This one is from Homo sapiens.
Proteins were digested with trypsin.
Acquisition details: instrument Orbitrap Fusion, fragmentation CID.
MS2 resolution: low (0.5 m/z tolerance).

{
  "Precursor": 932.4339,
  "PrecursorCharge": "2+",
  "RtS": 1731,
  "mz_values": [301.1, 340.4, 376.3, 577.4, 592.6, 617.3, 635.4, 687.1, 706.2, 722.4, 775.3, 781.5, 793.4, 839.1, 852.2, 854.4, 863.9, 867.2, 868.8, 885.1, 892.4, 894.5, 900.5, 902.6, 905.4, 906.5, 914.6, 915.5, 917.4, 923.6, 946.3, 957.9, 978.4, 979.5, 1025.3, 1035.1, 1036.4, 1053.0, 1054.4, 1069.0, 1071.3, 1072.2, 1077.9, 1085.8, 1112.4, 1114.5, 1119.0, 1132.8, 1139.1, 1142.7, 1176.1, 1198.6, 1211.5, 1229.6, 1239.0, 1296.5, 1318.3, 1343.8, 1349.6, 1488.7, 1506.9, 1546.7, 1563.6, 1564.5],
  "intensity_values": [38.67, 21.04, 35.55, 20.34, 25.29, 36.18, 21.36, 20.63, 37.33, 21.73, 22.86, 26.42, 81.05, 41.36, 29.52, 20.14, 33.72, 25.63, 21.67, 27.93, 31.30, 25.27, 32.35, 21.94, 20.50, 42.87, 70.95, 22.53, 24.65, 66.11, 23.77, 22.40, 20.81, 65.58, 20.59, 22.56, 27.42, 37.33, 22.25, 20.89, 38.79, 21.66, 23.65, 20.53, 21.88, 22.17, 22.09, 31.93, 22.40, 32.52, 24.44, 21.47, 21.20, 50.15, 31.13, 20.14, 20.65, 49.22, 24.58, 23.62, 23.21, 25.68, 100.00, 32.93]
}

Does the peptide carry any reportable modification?
Yes, the following: a TMT 6/10/11-plex tag on K14.

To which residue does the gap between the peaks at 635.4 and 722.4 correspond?
The gap comes to 87.0. The residue that fits is serine (S), residue mass 87.0.

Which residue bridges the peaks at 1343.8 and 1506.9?
With a residue mass of 163.1, tyrosine (Y) matches the gap of 163.1.

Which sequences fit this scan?
HYGYNSYSVSNSEK(tmt)
Confidence: 0.99

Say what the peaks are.
301.1: b_2
376.3: y_1
617.3: b_5-H2O
635.4: b_5
706.2: y_4
722.4: b_6
775.3: y_5-H2O
793.4: y_5
863.9: y_13^2
867.2: b_7-H2O
885.1: b_7
892.4: y_6
923.6: parent-H2O^2
979.5: y_7
1054.4: b_9-NH3
1071.3: b_9
1072.2: b_9 iso1
1142.7: y_8
1211.5: y_9-H2O
1229.6: y_9
1343.8: y_10
1488.7: b_13 or y_11-H2O
1506.9: y_11
1546.7: y_12-NH3
1563.6: y_12
1564.5: y_12 iso1

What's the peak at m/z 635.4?
You are looking at b_5 at m/z 635.4, which corresponds to the first 5 residues (HYGYN), charge 1+.